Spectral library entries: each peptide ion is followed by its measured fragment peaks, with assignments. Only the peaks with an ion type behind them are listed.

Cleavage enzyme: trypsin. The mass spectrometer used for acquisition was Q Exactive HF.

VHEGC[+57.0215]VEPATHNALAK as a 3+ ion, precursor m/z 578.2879
(129.10 63) y1-H2O
(130.09 30) y1-NH3
(133.04 22) Imm-C(cam)
(147.11 46) y1
(209.14 26) a2
(218.15 35) y2
(237.14 100) b2
(323.15 10) int(HNA)
(329.09 18) int(EGC[+57.0215]-H2O)
(347.10 22) int(EGC[+57.0215])
(366.18 31) b3
(407.21 9) int(PATH)
(424.20 11) int(ATHN)
(452.75 15) y9-H2O++
(461.76 38) y9++
(484.16 13) int(HEGC[+57.0215])
(516.31 22) y5
(555.24 10) a5
(583.23 60) b5
(653.37 16) y6
(682.30 29) b6
(701.82 10) b13++
(702.32 15) b13++ iso1
(754.42 29) y7
(811.34 30) b7
(825.46 19) y8
(905.49 10) y9-NH3
(922.51 67) y9
Confidence in the match: 0.99

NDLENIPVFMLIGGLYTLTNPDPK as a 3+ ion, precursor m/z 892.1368
(197.13 26) int(PV)
(202.08 15) a2
(216.10 16) int(TN)
(227.18 14) int(LI)
(228.13 27) int(NI)
(230.08 39) b2
(244.17 100) y2
(343.16 44) b3
(435.23 15) int(GLYT)
(456.25 53) y4
(470.26 17) int(LENI)
(475.24 27) int(PVFM)
(505.29 16) int(FMLI)
(570.29 55) y5
(586.25 20) b5
(588.32 29) int(PVFML)
(654.32 19) y6-NH3
(671.34 42) y6
(682.30 36) b6-NH3
(699.33 65) b6
(701.41 27) int(PVFMLI)
(784.42 34) y7
(885.48 31) y8
(1025.51 17) b9-NH3
(1042.53 29) b9
(1048.54 80) y9
(1173.56 31) b10
(1218.63 28) y11
(1275.67 86) y12
Confidence in the match: 0.99